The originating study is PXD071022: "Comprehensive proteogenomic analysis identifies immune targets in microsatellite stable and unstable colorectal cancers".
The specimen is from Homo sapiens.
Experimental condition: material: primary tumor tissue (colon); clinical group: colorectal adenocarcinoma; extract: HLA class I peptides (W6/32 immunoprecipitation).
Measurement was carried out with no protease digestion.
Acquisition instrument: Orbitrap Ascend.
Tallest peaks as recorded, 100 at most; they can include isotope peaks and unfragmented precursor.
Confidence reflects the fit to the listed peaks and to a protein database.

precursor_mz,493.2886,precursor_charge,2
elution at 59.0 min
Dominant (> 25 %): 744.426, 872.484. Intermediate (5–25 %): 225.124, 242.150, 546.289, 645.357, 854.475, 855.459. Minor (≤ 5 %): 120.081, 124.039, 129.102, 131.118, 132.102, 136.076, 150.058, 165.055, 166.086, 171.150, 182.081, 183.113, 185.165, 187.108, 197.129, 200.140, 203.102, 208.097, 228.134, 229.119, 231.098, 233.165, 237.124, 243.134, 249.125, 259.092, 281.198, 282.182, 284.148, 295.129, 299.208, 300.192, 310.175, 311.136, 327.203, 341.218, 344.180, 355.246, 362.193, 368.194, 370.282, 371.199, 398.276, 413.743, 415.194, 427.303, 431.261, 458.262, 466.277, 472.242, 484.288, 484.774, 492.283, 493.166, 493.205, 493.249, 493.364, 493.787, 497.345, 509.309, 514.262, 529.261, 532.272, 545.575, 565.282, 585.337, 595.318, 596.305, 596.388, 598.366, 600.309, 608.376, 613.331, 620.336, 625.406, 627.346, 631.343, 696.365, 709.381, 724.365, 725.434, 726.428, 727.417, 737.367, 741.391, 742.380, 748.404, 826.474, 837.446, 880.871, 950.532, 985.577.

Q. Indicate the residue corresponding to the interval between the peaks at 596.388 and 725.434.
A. It works out to 129.046, which fits glutamate (E) (residue mass 129.043).

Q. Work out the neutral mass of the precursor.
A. 984.563 Da, i.e. (m/z − 1.00728) × 2.

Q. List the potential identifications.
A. IQVVREEL [99%]

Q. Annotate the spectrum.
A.
744.426,y_6
872.484,y_7
645.357,y_5
854.475,b_7
855.459,y_7-NH3
242.150,b_2
225.124,b_2-NH3
546.289,y_4
341.218,b_3
200.140,int(QV-CO)
243.134,y_2-H2O
132.102,y_1
228.134,int(QV)
529.261,y_4-NH3
231.098,int(EE-CO)
355.246,int(VVR)
484.288,parent-H2O²⁺
596.388,b_5
514.262,int(VREE)
826.474,a_7
415.194,int(REE)
725.434,b_6
327.203,int(QVV)
627.346,y_5-H2O
837.446,b_7-NH3
484.774,parent-NH3²⁺
259.092,int(EE)

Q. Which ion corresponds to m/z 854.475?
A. m/z 854.475 is identified as b_7, representing the first 7 residues (IQVVREE), charge 1+.